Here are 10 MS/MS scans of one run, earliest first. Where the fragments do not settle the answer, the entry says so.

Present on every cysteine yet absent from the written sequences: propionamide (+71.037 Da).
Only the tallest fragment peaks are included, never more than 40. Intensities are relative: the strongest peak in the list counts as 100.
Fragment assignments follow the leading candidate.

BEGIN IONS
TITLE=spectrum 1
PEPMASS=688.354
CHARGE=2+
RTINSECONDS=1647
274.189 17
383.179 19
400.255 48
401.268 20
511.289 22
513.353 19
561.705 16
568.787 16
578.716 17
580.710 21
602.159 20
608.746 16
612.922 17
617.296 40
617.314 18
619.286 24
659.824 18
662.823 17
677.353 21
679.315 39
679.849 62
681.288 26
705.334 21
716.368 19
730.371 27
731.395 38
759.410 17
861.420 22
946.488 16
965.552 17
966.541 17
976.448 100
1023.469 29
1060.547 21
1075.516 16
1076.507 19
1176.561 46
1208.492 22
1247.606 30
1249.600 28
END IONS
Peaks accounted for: b4 (400.255) | y6 (617.296) | precursor-NH3²⁺ (679.849) | y7 (730.371) | b7 (759.410) | y8 (861.420) | y9 (976.448) | y10 (1075.516) | y11 (1176.561) | y12 (1247.606)
Sequence: KATVDMLQAEGGR (high)
Calculated mass: 1374.6925 Da
From protein: Microtubule-actin cross-linking factor 1, isoforms 6/7 (MACF1, O94854)
Observed mass: 1374.693 Da

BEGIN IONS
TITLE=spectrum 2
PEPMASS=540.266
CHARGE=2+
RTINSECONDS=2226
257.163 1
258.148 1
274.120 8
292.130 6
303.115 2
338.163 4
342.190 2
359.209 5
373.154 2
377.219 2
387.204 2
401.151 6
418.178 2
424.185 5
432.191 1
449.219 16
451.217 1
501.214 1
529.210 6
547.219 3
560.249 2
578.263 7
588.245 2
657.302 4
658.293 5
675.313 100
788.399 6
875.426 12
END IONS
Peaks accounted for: y2-H2O (257.163) | y2-NH3 (258.148) | b3-H2O (274.120) | b3 (292.130) | int. CQ (303.115) | y5²⁺ (338.163) | b4-H2O (387.204) | int. PEC (401.151) | y3-NH3 (432.191) | y3 (449.219) | int. PECQ (529.210) | y4-H2O (560.249) | y4 (578.263) | y5-H2O (657.302) | y5-NH3 (658.293) | y5 (675.313) | y6 (788.399) | y7 (875.426)
Sequence: GFSIPECQK (high)
Calculated mass: 1078.5117 Da
From protein: Citrate synthase, mitochondrial (CS, O75390)
Observed mass: 1078.517 Da

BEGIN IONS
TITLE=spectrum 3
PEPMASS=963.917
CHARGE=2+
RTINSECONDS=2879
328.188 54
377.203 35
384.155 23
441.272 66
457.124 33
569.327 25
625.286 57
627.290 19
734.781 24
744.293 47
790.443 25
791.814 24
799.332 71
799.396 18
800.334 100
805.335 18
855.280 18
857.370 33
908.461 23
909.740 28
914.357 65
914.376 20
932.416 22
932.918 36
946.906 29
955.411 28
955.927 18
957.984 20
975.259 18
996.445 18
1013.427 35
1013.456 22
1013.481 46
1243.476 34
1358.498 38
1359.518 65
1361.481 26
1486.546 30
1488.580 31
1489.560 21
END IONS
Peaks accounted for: b3 (328.188) | y3 (377.203) | b4 (441.272) | b5 (569.327) | y5 (625.286) | y12-H2O²⁺ (734.781) | y13-NH3²⁺ (791.814) | y6 (799.332) | b7 (799.396) | y13²⁺ (800.334) | y7 (914.357) | precursor-NH3²⁺ (955.411) | b9-NH3 (996.445) | y8 (1013.427) | b9 (1013.481) | y10 (1243.476) | y11 (1358.498) | y12 (1486.546)
Sequence: DVILQDDDVDCTM[+15.9949]TEK (high)
Calculated mass: 1925.8234 Da
From protein: Protein kinase C epsilon type (PRKCE, Q02156)
Observed mass: 1925.819 Da

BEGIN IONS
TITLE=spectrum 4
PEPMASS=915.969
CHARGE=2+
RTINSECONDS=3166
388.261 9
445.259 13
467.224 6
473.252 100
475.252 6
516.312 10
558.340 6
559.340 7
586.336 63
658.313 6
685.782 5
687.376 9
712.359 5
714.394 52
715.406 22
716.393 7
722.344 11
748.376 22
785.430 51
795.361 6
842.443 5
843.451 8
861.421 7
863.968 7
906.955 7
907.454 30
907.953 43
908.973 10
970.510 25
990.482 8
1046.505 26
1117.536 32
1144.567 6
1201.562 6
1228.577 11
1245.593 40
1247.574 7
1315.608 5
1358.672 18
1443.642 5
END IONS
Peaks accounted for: y4 (388.261) | y5 (516.312) | y7 (687.376) | b7 (785.430) | y16-H2O²⁺ (842.443) | y8 (861.421) | precursor-H2O²⁺ (906.955) | precursor-NH3²⁺ (907.454) | precursor-NH3²⁺ 13C (907.953) | b9 (970.510) | y10 (1046.505) | b10 (1144.567) | b12 (1315.608) | y13-H2O (1358.672)
Sequence: EIVLTQTGQCGNQIGAK (fairly high)
Calculated mass: 1829.9305 Da
From protein: Tubulin beta 8B (TUBB8B, A6NNZ2)
Observed mass: 1829.923 Da

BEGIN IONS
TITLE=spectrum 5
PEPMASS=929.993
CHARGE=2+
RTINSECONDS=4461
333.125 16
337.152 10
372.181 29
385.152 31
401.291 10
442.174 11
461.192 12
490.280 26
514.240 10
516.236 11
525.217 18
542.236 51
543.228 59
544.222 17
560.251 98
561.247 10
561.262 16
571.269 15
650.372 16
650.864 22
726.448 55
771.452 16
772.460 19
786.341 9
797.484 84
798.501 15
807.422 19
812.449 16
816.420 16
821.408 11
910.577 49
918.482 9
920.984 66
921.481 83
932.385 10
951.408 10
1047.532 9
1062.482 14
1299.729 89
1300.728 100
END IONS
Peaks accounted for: b3-NH3 (385.152) | y3 (401.291) | b4-NH3 (442.174) | b5-H2O (542.236) | b5-NH3 (543.228) | b5 (560.251) | y11²⁺ (650.372) | y6 (726.448) | b7 (786.341) | y7 (797.484) | y14-H2O²⁺ (807.422) | y14²⁺ (816.420) | y8 (910.577) | precursor-H2O²⁺ (920.984) | precursor-NH3²⁺ (921.481) | b8-NH3 (932.385) | b9 (1062.482) | y11 (1299.729) | y11 13C (1300.728)
Sequence: QVCGTPEYIAPEVILR (fairly high)
Calculated mass: 1857.9659 Da
Observed mass: 1857.971 Da

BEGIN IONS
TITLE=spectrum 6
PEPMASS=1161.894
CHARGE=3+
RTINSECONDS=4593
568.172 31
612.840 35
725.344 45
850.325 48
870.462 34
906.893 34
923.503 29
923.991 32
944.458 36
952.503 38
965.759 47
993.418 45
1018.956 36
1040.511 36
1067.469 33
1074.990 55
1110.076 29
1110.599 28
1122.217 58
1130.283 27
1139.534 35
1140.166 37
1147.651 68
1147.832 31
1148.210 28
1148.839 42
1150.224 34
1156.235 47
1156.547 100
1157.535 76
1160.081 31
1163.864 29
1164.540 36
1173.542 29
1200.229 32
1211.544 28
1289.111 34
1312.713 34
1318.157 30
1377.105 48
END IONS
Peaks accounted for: b7 (850.325) | b18²⁺ (1074.990) | y23²⁺ (1110.076) | precursor-NH3³⁺ (1156.235) | b26²⁺ (1377.105)
Sequence: KESESCDCLQGFQLTHSLGGGTGSGMGTLLISK (low)
Observed mass: 3482.660 Da

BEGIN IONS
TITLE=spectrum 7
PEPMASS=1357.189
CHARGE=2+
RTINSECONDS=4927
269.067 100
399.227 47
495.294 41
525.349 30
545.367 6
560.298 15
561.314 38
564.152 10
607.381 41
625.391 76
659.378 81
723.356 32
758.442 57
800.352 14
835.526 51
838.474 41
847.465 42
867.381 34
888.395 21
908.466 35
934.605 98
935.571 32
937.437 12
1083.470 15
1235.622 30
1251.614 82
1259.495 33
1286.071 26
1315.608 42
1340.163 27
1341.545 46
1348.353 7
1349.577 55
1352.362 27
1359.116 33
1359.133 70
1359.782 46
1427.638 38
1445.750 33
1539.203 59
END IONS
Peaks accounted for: int. VAID (399.227) | y5 (560.298) | b6-H2O (607.381) | b6 (625.391) | y6 (659.378) | y7 (758.442) | b8 (835.526) | b9 (934.605)
Sequence: VLPLTTPLVDGEDESSSGASVVAIDNK (low)
Observed mass: 2712.363 Da

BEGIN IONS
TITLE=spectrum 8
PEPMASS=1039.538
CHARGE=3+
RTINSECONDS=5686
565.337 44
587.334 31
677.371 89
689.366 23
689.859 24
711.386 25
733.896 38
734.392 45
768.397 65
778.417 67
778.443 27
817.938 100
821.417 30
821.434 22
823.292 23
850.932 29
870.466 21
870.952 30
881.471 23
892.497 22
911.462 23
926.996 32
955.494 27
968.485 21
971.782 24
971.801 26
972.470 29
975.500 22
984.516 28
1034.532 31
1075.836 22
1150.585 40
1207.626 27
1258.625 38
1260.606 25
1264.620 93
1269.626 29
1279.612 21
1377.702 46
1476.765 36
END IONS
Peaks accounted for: y6 (677.371) | y14²⁺ (689.366) | b14²⁺ (733.896) | b14²⁺ 13C (734.392) | y7 (778.417) | b16²⁺ (870.466) | b17²⁺ (926.996) | b18²⁺ (955.494) | b9 (968.485) | b19-NH3²⁺ (975.500) | y11 (1150.585) | y12 (1207.626) | y13 (1264.620) | y14 (1377.702) | y15 (1476.765)
Sequence: AAAYNLVQHGITNLCVIGGDGSLTGANIFR (fairly high)
Calculated mass: 3115.5873 Da
From protein: ATP-dependent 6-phosphofructokinase, liver type (PFKL, P17858)
Observed mass: 3115.592 Da

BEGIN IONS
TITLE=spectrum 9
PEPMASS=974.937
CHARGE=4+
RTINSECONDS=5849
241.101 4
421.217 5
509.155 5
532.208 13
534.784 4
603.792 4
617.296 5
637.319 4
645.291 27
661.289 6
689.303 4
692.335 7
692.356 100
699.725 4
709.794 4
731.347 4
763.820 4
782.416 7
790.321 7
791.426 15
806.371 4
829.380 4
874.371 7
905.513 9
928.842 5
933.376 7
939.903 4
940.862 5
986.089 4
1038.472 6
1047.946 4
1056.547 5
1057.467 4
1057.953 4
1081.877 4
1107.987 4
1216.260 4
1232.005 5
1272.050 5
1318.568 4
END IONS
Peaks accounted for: b4 (532.208) | a5 (617.296) | b5 (645.291) | y6 (692.356) | y7 (791.426) | y15-NH3²⁺ (829.380) | b8 (1057.467) | b10 (1318.568)
Sequence: CVEELPEWNFDGSSTLQSEGSNSDM[+15.9949]YLVPAAMFR (low)
Observed mass: 3895.719 Da

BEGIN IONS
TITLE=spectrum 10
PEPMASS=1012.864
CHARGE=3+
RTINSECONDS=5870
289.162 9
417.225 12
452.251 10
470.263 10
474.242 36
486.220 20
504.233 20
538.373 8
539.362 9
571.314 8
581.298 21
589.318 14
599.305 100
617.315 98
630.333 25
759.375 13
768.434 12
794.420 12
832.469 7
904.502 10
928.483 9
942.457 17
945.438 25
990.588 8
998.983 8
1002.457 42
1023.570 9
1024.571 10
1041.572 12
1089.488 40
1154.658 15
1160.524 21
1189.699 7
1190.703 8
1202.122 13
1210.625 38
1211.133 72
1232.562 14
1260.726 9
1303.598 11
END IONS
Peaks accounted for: y3 (289.162) | y5 (417.225) | y6 (474.242) | b5-H2O (486.220) | b5 (504.233) | a6 (589.318) | b6-H2O (599.305) | b6 (617.315) | y8 (630.333) | y9 (759.375) | b9 (928.483) | y11 (945.438) | y12 (1002.457) | b10-H2O (1023.570) | b10-H2O 13C (1024.571) | b10 (1041.572) | y13 (1089.488) | b11 (1154.658) | y14 (1160.524) | y29-NH3²⁺ (1202.122) | y29²⁺ (1210.625) | y29²⁺ 13C (1211.133)
Sequence: SSLESIPLTLLPAAAAAGAAAASGGEEGVGGAGGR (fairly high)
Calculated mass: 3035.5524 Da
From protein: Exocyst complex component 8 (EXOC8, Q8IYI6)
Observed mass: 3035.570 Da

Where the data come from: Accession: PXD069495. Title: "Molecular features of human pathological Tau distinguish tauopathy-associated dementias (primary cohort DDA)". Derived from Homo sapiens. Sample details: material: cerebral cortex; clinical group: chronic traumatic encephalopathy; extract: sarkosyl-insoluble fraction. Digestion enzyme: trypsin. The data come from timsTOF Pro.